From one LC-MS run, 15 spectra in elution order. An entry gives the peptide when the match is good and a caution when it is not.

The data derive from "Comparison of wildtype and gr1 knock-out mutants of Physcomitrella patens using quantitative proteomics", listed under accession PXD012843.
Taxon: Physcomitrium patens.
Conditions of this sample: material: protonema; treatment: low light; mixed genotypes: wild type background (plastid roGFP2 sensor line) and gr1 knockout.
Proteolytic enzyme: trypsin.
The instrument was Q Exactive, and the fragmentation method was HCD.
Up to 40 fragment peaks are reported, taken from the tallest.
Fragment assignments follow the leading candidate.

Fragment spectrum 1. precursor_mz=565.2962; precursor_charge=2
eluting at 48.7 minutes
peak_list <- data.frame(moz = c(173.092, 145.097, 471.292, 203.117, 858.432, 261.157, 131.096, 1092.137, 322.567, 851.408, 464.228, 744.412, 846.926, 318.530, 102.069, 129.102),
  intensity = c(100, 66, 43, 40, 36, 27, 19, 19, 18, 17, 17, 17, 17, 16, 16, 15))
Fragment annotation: y1-H2O 129.10, a2 145.10, b2 173.09, y2 261.16, y4 471.29, y8 858.43
Rank 1: TAVDNGTPINK
Match probability: 0.90
Calculated mass: 1128.5775 Da; Protein: Ketol-acid reductoisomerase, chloroplastic (LOC112296085, A9TQQ1); Termini: one end was not made by the enzyme

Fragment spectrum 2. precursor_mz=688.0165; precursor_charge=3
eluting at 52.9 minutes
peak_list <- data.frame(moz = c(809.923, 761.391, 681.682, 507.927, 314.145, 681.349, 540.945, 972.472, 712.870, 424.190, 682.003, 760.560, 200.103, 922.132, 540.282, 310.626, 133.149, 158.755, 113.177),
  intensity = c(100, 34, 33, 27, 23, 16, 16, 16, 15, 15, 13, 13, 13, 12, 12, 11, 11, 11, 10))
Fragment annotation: b2 200.10, b3 314.15, b4-H2O 424.19, p-H2O^3+ 681.35, p-NH3^3+ 681.68, y15^2+ 712.87, y16^2+ 761.39, y17^2+ 809.92
Rank 1: QANQPPPASGSGAATEARPPR with an M+2 precursor
Match probability: 0.90
Calculated mass: 2059.0195 Da; Protein: Uncharacterized protein (LOC112278411, A9S7P3)

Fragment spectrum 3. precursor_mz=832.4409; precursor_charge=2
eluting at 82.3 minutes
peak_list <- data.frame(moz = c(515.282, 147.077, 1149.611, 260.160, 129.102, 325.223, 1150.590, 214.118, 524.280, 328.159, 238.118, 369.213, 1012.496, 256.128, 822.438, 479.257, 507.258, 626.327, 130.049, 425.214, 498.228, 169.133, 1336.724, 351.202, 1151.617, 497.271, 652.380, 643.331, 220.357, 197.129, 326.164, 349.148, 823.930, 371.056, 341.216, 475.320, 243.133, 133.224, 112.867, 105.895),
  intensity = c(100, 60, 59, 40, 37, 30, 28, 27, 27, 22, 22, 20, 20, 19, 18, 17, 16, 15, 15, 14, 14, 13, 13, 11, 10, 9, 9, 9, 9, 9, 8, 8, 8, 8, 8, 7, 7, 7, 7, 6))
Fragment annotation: y1-NH3 130.05, y1 147.08, internal PV-CO 169.13, internal PV 197.13, b3 214.12, internal PGT-H2O 238.12, y2-NH3 243.13, internal PGT 256.13, y2 260.16, internal PVK 325.22, b4 328.16, internal PGTL 369.21, b5 425.21, y5-H2O 497.27, internal PGTNQ 498.23, b6-NH3 507.26, y5 515.28, b6 524.28, y6-NH3 626.33, y6 643.33, b7 652.38, p-NH3^2+ 823.93, y10 1012.50, b12 1149.61, y13 1336.72
Rank 1: GGVNPVKPGTNQPGTLQ
Match probability: 0.99
Calculated mass: 1662.8689 Da; Protein: Uncharacterized protein (LOC112290072, A0A2K1L8U0); Termini: one end was not made by the enzyme

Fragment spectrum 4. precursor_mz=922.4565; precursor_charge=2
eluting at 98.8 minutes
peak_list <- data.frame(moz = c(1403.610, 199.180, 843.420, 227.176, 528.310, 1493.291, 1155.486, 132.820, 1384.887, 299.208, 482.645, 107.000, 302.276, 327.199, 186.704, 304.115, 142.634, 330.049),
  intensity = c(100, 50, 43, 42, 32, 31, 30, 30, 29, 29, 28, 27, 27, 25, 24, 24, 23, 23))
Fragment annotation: a2 199.18, b2 227.18, y6 528.31, y9 843.42, y15 1403.61
Rank 1: ILGGVGGQSC[Carbamidomethyl]AGEEGPAGVK with an M+1 precursor
Match probability: 0.60

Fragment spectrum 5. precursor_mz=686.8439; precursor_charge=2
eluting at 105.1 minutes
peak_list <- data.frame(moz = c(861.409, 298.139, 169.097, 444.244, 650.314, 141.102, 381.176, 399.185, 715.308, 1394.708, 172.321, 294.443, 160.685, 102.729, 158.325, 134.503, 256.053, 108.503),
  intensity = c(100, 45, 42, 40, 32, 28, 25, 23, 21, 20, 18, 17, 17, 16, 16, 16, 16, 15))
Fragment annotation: a2 141.10, b2 169.10, b3 298.14, b4-H2O 381.18, b4 399.19, y6 650.31, y8 861.41
Rank 1: PAETIPNPSFGDK
Match probability: 0.90
Calculated mass: 1371.6670 Da; Protein: Uncharacterized protein (LOC112276042, A0A2K1II50)

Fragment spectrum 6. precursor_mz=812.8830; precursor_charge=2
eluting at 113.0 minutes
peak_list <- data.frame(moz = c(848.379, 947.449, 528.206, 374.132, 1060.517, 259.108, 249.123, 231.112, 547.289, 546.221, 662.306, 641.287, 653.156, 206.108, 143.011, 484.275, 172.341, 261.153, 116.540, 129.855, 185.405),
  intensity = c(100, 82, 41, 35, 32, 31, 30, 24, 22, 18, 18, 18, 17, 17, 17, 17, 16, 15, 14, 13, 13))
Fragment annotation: a2 249.12, b2-H2O 259.11, y2 261.15, b3-H2O 374.13, b5-H2O 546.22, y5 547.29, y6 662.31, y8 848.38, y9 947.45, y10 1060.52
Rank 1: EFDATLVGEDTQGNK with an M+1 precursor
Match probability: 0.90
Calculated mass: 1622.7424 Da; Protein: NADH dehydrogenase [ubiquinone] 1 alpha subcomplex subunit 12 (LOC112293094, A0A2K1J7C1)

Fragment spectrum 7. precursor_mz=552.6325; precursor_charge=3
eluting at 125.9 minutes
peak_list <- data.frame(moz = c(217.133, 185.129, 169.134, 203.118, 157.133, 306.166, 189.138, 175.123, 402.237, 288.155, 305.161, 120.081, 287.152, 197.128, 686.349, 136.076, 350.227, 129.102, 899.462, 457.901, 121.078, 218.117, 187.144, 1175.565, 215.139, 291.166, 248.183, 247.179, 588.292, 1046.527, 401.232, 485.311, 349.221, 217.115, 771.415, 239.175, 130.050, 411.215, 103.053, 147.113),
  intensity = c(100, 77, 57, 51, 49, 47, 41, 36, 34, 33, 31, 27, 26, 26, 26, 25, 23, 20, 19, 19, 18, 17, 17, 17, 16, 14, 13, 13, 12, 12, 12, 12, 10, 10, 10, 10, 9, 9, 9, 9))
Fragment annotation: imm(F) 120.08, y1-H2O 129.10, y1 147.11, a2 157.13, b2 185.13, y3 291.17, y13^3+ 457.90, y11^2+ 588.29, y13^2+ 686.35, y9 899.46, y10 1046.53, y11 1175.57
Rank 1: ALVPVEFSGEHVVSGK with an M+1 precursor
Match probability: 0.90
Calculated mass: 1653.8726 Da; Protein: Reticulon-like protein (LOC112282407, A0A2K1KJE3)

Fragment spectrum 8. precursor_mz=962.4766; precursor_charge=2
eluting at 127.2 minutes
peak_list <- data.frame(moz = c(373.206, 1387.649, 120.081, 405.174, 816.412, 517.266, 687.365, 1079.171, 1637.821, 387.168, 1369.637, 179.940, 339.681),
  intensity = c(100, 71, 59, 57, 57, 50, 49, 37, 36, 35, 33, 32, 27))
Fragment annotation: imm(F) 120.08, y3 373.21, b4-H2O 405.17, y5 517.27, y7 687.37, y8 816.41, y14-H2O 1369.64, y14 1387.65
Rank 1: FSSTIGDNATIEAVGSPEK with an M+1 precursor
Match probability: 0.90
Calculated mass: 1921.9269 Da; Protein: PsbP C-terminal domain-containing protein (LOC112281726, A0A2K1L9J6)

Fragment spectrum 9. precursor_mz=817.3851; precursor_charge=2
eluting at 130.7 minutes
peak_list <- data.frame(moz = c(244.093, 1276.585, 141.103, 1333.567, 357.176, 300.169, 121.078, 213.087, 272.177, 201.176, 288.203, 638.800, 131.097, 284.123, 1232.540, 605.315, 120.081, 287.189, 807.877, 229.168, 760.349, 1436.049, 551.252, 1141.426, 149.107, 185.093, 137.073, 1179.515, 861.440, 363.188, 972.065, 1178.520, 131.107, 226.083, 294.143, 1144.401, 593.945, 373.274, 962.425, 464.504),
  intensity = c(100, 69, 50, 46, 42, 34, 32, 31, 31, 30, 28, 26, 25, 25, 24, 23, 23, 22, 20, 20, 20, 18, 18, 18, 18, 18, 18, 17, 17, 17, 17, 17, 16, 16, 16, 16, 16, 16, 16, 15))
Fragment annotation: b2-H2O 226.08, b2 244.09, internal PDA 284.12, b3 357.18, y3 363.19, b5-H2O 551.25, y5 605.32, y12^2+ 638.80, p-H2O^2+ 807.88, y11 1179.52, y12 1276.59
Rank 1: QDLPDAMN[Deamidated]AAEITDK with an M+1 precursor
Match probability: 0.60
Other possibilities: QDLPDAMNAAEITDK with an M+2 precursor 0.15
A deamidated peptide is hard to tell from a heavier isotope of the unmodified one.

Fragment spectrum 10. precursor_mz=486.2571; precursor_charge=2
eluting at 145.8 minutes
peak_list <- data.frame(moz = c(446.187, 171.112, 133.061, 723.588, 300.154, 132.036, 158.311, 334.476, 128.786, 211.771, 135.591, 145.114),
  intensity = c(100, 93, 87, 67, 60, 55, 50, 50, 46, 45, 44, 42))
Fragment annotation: y1 133.06, b2 171.11, b3 300.15, y4 446.19
Rank 1: GLELIPSEN
Match probability: 0.99
Calculated mass: 970.4971 Da; Termini: one end was not made by the enzyme

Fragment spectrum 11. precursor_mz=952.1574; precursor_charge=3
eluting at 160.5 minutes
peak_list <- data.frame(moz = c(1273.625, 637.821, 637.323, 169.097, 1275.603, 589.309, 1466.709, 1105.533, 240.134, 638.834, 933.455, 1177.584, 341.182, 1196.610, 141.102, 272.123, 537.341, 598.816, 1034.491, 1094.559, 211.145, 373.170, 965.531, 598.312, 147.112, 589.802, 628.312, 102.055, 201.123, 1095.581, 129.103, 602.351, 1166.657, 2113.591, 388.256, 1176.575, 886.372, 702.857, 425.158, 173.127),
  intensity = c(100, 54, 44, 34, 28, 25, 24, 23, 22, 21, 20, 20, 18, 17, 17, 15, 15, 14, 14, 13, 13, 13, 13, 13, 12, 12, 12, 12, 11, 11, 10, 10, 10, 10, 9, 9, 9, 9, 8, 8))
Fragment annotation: imm(E) 102.06, y1-H2O 129.10, internal PA-CO 141.10, y1 147.11, internal PA 169.10, internal TV-CO 173.13, internal TV 201.12, b2 211.15, internal PAA 240.13, internal VGD 272.12, internal PAAT 341.18, internal TVGD 373.17, y4 388.26, b5 537.34, y6 602.35, y13-H2O^2+ 628.31, y13^2+ 637.32, y13^2+ isotope 637.82, y9 933.46, b9 965.53, y10 1034.49, b10 1094.56, y11 1105.53, y12 1176.58, y12 isotope 1177.58, y13 1273.63
Rank 1: IPIVNPTTEETVGDIPAATSEDVDAAVK with an M+2 precursor
Match probability: 0.90
Calculated mass: 2851.4339 Da; Protein: Aldehyde dehydrogenase domain-containing protein (LOC112282775, A0A2K1KKP5)

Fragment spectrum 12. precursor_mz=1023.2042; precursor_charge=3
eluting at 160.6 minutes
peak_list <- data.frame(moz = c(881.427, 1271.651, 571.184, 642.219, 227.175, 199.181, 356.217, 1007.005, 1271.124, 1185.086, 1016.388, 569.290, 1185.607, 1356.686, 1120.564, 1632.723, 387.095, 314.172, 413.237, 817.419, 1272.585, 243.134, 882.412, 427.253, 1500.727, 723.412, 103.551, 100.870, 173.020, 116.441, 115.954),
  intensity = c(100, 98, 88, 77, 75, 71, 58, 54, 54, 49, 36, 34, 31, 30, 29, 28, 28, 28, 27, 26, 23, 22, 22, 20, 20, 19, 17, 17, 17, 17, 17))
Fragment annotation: a2 199.18, b2 227.18, internal LEA 314.17, b3 356.22, internal LEAV 413.24, b4 427.25, y5 569.29, y18^2+ 1007.01, y20^2+ 1120.56, y21^2+ 1185.09, y23^2+ 1271.12
Rank 1: ILEAVTAENLPVLATDEKYNEAIYSTAK with an M+1 precursor
Match probability: 0.90
Calculated mass: 3065.5809 Da; Protein: TPM domain-containing protein (LOC112284869, A0A2K1KAS2)

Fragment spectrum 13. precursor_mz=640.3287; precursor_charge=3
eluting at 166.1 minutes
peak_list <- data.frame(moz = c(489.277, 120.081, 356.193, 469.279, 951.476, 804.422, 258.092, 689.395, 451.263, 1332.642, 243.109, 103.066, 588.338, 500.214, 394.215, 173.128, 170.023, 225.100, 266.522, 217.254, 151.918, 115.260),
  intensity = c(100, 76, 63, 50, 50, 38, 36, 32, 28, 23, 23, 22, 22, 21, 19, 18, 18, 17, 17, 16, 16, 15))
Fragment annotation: imm(F) 120.08, b2-H2O 225.10, b2 243.11, internal PC[Carbamidomethyl] 258.09, b3 356.19, b4-H2O 451.26, b4 469.28, y5 489.28, internal PC[Carbamidomethyl]IE 500.21, y6 588.34, y7 689.40, y8 804.42, y9 951.48
Rank 1: QNLIPC[Carbamidomethyl]IEFDTVGAVSR
Match probability: 0.99
Calculated mass: 1917.9618 Da; Termini: one end was not made by the enzyme

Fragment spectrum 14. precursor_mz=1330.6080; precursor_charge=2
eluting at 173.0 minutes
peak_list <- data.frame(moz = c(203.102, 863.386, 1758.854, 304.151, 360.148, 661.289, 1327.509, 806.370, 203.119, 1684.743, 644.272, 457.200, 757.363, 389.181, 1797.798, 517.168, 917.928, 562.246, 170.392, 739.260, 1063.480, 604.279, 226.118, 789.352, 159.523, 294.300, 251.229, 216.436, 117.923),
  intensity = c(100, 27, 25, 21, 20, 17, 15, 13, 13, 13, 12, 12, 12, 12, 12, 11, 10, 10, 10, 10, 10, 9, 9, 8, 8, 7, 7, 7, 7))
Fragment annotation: y2 203.10, y3 304.15, internal SGNT 360.15, internal GPFS 389.18, y5-H2O 457.20, y6 562.25, b7 739.26, y8-NH3 789.35, y8 806.37, y9 863.39, b15 1684.74, y17 1758.85, b16 1797.80
Rank 1: SSSGSM[Oxidation]WYGPDRPLFLGPFSGNTPS
Match probability: 0.90
Calculated mass: 2659.2013 Da; Protein: Chlorophyll a-b binding protein, chloroplastic (LOC112296073, A0A2K1IZ77); Termini: one end was not made by the enzyme

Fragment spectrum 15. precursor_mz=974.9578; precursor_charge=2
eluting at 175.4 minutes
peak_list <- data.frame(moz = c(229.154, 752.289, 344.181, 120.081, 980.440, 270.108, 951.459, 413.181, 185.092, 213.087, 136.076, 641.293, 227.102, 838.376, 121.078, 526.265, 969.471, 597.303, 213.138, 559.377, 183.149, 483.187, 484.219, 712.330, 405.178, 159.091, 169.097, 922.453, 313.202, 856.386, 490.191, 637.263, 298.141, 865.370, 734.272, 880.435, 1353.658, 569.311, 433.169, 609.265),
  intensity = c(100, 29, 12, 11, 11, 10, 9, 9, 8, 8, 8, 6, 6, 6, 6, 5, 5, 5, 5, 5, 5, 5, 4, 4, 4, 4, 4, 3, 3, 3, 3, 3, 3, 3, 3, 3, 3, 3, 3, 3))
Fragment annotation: imm(F) 120.08, imm(Y) 136.08, imm(W) 159.09, b2 169.10, internal DP-CO 185.09, internal DP 213.09, internal PE 227.10, y2 229.15, internal PGD 270.11, b3 298.14, y3 344.18, internal PEW 413.18, internal PGDY 433.17, internal DYGF 483.19, b4 484.22, internal PGDYG 490.19, internal PEWL 526.27, a5 569.31, b5 597.30, internal PGDYGF 637.26, internal PEWLD 641.29, b6 712.33, b8-H2O 838.38, b8 856.39, y8-H2O 865.37, b9-H2O 951.46, b9 969.47, y9 980.44
Rank 1: APEWLDGSLPGDYGFDPL
Match probability: 0.99
Calculated mass: 1947.8891 Da; Termini: one end was not made by the enzyme